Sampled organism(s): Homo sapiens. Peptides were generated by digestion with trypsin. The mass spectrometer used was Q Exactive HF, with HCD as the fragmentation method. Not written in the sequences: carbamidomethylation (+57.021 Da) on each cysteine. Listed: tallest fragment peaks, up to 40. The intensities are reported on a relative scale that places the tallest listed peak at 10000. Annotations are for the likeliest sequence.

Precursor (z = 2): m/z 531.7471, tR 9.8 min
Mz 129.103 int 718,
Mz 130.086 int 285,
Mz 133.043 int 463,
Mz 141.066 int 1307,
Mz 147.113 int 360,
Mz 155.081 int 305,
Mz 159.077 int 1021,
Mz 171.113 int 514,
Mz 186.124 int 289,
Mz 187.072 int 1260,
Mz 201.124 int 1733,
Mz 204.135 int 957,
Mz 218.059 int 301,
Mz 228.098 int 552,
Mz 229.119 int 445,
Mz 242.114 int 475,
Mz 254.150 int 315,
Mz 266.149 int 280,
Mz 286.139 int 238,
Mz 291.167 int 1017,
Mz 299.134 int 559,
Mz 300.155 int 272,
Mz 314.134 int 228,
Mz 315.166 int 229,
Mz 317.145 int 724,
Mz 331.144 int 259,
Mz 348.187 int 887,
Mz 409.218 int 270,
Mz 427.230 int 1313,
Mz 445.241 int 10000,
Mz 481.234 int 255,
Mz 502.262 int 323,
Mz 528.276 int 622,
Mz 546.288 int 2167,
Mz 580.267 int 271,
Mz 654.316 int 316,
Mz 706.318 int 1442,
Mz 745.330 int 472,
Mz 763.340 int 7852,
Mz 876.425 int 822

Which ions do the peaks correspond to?
147.11: y1, 204.14: y2, 291.17: y3, 348.19: y4, 445.24: y5, 546.29: y6, 706.32: y7, 763.34: y8, 876.43: y9, 187.07: b2, 300.16: b3, 129.10: y1-H2O, 130.09: y1-NH3, 186.12: y2-H2O, 427.23: y5-H2O, 528.28: y6-H2O, 745.33: y8-H2O, 159.08: a2, 155.08: internal-PG, 171.11: internal-IG, 201.12: internal-DI-CO, 218.06: internal-GC, 229.12: internal-DI, 242.11: internal-PGS, 286.14: internal-DIG, 299.13: internal-PGSG, 331.14: internal-IGC, 133.04: imm(C(cam))

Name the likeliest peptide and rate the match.
ADIGCTPGSGK
Match probability: 99%

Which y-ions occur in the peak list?
y1, y2, y3, y4, y5, y6, y7, y8 and y9.

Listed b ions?
b2 and b3.

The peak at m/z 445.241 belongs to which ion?
The peak at m/z 445.241 comes from y5, that is, the last 5 residues (PGSGK), charge 1+.

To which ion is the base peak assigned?
For m/z 445.241, the assignment is y5: the last 5 residues (PGSGK), charge 1+.